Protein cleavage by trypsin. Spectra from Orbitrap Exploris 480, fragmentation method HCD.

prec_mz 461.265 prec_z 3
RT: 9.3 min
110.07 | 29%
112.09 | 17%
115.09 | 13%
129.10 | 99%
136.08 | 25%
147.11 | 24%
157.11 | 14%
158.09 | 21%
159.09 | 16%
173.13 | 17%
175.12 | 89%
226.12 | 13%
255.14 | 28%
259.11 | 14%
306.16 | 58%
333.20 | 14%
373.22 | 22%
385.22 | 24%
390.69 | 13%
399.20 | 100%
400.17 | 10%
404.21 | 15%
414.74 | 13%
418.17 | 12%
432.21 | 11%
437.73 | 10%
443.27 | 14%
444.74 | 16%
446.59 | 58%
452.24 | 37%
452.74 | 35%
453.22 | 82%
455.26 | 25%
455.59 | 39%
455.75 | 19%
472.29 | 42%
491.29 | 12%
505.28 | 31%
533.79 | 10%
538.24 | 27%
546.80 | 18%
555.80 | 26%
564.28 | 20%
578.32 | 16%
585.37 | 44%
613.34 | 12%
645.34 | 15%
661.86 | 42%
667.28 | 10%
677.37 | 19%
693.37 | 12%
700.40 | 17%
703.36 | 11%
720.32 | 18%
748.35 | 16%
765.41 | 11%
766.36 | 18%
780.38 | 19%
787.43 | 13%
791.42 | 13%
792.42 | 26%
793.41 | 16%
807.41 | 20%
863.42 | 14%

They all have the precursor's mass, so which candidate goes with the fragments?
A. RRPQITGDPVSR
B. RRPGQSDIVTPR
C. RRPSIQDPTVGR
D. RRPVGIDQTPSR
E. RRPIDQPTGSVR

B (RRPGQSDIVTPR).

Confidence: 0.90
Labelled peaks:
- 112.09: Imm-R-NH3
- 157.11: b2++
- 158.09: y1-NH3+
- 175.12: y1+
- 255.14: y2-NH3+
- 373.22: y3+
- 385.22: y7-H2O++
- 390.69: b7-NH3++
- 399.20: b7++
- 455.26: precursor-H2O+++
- 455.59: precursor-NH3+++
- 455.75: b8++
- 472.29: y4+
- 505.28: b9++
- 546.80: b10-H2O++
- 555.80: b10++
- 578.32: b5-NH3+
- 585.37: y5+
- 613.34: y11++
- 700.40: y6+
- 780.38: b7-NH3+
- 787.43: y7+